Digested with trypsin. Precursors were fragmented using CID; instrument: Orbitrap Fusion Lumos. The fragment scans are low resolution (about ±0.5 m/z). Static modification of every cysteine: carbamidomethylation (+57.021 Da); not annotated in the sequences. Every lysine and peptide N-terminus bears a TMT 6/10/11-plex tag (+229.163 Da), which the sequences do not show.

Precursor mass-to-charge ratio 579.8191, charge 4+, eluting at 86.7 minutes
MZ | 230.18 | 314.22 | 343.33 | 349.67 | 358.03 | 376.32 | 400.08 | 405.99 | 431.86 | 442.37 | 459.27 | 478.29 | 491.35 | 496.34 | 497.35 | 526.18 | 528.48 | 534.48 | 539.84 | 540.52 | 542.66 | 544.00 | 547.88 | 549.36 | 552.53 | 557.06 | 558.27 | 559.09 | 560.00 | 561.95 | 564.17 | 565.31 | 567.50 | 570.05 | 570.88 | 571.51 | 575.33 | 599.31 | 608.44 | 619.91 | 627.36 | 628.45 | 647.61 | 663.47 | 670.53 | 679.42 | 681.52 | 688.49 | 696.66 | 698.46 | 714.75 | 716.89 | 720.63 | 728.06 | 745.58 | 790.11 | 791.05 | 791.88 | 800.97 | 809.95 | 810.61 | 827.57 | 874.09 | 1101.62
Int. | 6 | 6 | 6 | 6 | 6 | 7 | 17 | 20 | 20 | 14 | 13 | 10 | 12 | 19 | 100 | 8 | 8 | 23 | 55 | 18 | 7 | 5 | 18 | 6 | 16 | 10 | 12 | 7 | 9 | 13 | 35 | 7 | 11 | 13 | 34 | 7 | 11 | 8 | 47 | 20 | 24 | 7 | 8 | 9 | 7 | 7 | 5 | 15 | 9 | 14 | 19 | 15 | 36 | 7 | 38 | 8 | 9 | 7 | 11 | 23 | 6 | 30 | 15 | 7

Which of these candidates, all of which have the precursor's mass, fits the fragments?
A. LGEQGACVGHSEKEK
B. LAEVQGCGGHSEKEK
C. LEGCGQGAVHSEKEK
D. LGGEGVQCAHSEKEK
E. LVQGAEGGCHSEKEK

Candidate E, LVQGAEGGCHSEKEK.

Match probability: 99%
Peak labels:
* 343.33 = b1+
* 376.32 = y1+
* 431.86 = y3++
* 442.37 = b2+
* 496.34 = y4++
* 497.35 = y9+++
* 539.84 = y5++
* 564.17 = y11+++
* 575.33 = precursor-H2O++++
* 608.44 = y6++
* 619.91 = b10++
* 627.36 = b4+
* 628.45 = b4+ M+1
* 663.47 = b11++
* 670.53 = a5+
* 679.42 = y7-H2O++
* 681.52 = b5-NH3+
* 688.49 = y7++
* 698.46 = b5+
* 716.89 = y8++
* 728.06 = b12++
* 745.58 = y9++
* 800.97 = y10-H2O++
* 809.95 = y10++
* 827.57 = b6+
* 874.09 = y12++
* 1101.62 = b9+